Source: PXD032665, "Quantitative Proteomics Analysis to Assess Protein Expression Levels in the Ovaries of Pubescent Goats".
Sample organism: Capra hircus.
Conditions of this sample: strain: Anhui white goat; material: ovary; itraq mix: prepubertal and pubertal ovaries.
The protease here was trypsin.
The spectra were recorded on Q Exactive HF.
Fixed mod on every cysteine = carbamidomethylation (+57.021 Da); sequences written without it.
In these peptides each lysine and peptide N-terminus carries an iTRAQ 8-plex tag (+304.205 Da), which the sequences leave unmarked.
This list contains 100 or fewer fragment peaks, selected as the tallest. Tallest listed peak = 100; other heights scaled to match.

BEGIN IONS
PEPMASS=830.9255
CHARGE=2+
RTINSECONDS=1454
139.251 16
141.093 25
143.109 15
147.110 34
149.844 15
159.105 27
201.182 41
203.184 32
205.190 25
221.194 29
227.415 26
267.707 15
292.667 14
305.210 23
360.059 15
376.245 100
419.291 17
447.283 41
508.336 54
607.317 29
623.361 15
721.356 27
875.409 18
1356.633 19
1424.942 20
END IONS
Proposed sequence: AACNGPYDGK
ID confidence: 0.99
Close rivals: none in contention
Monoisotopic mass: 1659.8500 Da | Matched intensity: 44% | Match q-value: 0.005
Peak labels:
305.21,cleaved tag
376.25,b1
419.29,a2
447.28,b2
508.34,y2
607.32,b3
623.36,y3
721.36,b4